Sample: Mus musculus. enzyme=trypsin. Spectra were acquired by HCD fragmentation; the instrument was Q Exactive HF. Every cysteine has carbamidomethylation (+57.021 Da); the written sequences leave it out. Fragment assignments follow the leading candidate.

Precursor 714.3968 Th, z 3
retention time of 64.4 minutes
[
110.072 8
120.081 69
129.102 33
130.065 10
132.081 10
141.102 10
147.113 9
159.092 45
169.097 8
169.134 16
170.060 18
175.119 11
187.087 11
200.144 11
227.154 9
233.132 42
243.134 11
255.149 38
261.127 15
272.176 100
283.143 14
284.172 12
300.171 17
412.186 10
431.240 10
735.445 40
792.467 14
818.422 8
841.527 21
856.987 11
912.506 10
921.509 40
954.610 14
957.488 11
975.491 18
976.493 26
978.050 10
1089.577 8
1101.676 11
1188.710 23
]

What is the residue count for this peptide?
It contains 19 residues.

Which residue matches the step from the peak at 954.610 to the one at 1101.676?
The two peaks differ by 147.066; this matches phenylalanine (F), residue mass 147.068.

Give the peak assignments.
272.18: a2 | 120.08: F immonium | 159.09: W immonium | 921.51: y17++ | 735.45: y14++ | 1188.71: y11 | 841.53: y8 | 300.17: b2 | 792.47: y15++ | 954.61: y9 | 856.99: y16++ | 175.12: y1 | 243.13: int IE | 1101.68: y10 | 978.05: y18++ | 912.51: y17-H2O++ | 141.10: int PA-CO | 412.19: int ENPA | 169.10: int PA

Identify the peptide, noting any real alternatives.
WIEENPALSFLKPGILTGR, probability 0.99

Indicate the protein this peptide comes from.
Antiviral innate immune response receptor RIG-I (Rigi, Q6Q899), residues 647 to 665.

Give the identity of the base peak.
At m/z 272.176 the ion is a2, which denotes the first 2 residues (WI), charge 1+, minus CO.